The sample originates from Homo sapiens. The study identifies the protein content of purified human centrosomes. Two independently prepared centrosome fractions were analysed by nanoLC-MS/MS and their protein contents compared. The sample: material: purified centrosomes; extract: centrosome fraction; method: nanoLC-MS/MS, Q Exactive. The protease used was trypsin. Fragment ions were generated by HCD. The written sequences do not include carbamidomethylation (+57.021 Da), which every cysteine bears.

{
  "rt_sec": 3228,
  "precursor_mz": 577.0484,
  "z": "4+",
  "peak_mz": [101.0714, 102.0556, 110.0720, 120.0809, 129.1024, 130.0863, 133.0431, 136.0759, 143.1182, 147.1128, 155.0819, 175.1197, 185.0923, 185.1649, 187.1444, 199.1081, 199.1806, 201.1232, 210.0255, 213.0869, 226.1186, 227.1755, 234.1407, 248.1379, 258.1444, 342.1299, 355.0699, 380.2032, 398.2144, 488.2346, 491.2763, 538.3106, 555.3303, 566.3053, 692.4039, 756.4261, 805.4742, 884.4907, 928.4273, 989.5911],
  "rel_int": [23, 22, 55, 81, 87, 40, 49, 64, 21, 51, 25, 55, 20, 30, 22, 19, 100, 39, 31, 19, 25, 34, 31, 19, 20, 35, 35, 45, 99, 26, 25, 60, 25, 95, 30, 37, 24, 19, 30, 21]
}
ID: RGPSPACSDSSTLALIHSALHK
Probability correct: 90%
Modifications: only the fixed ones; Share of listed intensity explained: 42%; Bonds covered: 7 of 21; Species: Homo sapiens; Observed mass: 2304.164 Da
Peak annotations:
immonium H	110.07
y1-H2O	129.10
y1-NH3	130.09
immonium C(cam)	133.04
y1	147.11
b5(2+)	248.14
b4-H2O	380.20
b4	398.21
a6	538.31
y5	555.33
b6	566.31
y7	805.47
y9	989.59